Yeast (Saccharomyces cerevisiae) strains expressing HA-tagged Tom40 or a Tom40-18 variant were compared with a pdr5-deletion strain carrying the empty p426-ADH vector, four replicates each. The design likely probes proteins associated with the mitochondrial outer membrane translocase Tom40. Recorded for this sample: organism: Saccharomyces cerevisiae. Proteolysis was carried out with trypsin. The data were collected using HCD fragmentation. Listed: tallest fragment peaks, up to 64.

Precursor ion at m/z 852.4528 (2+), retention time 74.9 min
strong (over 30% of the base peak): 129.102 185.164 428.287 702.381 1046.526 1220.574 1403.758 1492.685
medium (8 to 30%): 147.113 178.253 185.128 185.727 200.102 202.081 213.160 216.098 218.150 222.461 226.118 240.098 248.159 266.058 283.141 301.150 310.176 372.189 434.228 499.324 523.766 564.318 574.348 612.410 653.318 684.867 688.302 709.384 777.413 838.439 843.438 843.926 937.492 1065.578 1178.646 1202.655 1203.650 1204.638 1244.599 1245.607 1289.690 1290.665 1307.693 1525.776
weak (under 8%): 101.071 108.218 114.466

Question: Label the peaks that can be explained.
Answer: 147.113 is y1, 248.159 is y2, 434.228 is y4, 709.384 is y6, 838.439 is y7, 937.492 is y8, 1065.578 is y9, 1178.646 is y10, 1403.758 is y12, 702.381 is y12++, 301.150 is b3, 129.102 is y1-H2O, 1289.690 is y11-NH3, 283.141 is b3-H2O, 843.438 is parent-H2O++, 843.926 is parent-NH3++, 101.071 is imm Q

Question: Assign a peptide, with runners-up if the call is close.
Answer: DGKPQIQVEFKGETK
Certainty: 99%

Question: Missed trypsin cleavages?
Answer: 1: after K11.

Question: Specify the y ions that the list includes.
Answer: y1, y2, y4, y6, y7, y8, y9, y10 and y12.

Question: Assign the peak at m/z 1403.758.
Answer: m/z 1403.758 is assigned as y12, that is, the last 12 residues (PQIQVEFKGETK), charge 1+.

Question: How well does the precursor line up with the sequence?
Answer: Error in ppm: +1.2 (calculated m/z 852.4518).